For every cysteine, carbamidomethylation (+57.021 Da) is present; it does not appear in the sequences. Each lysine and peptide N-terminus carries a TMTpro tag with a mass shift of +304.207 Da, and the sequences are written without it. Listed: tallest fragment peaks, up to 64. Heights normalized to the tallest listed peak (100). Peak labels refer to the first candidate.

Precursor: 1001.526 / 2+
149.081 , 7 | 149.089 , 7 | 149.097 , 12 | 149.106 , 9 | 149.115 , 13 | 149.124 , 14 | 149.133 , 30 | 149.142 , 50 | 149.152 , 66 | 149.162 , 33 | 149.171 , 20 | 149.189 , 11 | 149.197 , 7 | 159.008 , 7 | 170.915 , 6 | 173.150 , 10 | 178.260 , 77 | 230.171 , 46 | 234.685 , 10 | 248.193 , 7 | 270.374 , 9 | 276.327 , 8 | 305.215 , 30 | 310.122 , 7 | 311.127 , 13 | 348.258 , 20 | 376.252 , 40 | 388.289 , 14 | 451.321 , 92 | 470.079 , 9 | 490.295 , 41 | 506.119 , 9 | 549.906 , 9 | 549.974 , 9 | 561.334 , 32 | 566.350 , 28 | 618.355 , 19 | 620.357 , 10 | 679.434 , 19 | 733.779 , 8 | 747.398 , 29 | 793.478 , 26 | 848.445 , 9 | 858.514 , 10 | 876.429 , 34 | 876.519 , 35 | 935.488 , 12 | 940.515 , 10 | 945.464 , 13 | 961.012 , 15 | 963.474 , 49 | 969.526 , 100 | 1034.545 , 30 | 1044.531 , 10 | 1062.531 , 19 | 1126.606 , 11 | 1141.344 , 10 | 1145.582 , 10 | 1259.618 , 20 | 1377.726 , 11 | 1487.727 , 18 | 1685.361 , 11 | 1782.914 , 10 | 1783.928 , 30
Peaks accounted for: [(451.321, "y1"), (566.350, "y2"), (679.434, "y3"), (793.478, "y4"), (940.515, "y5"), (1126.606, "y7"), (376.252, "b1"), (490.295, "b2"), (561.334, "b3"), (618.355, "b4"), (747.398, "b5"), (963.474, "b7"), (876.519, "y5-CH4SO"), (1377.726, "y10-CH4SO"), (945.464, "b7-H2O"), (1044.531, "b8-H2O"), (1145.582, "b9-CH4SO"), (1259.618, "b10-CH4SO"), (1487.727, "b12-CH4SO"), (348.258, "a1"), (969.526, "precursor-CH4SO(2+)"), (305.215, "whole tag")]
Ranking:
* ANAGEESVM(ox)NLDK (0.99)
Chemical formula: C71[13C]14H142N18[15N]4O30S
Monoisotopic mass: 2001.0334 Da
Intensity explained: 47%
Backbone bonds with an ion: 12 of 12
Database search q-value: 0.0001
From protein: Succinate dehydrogenase [ubiquinone] flavoprotein subunit, mitochondrial (Sdha, Q8K2B3)
Location: 486-498
Protein's organism: Mus musculus
Precursor neutral mass: 2001.037 Da
Stretches of unproven order: none

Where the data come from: Source species: Mus musculus. The sample: material: heart. Digestion protease: trypsin. These are HCD spectra acquired on Orbitrap Fusion Lumos.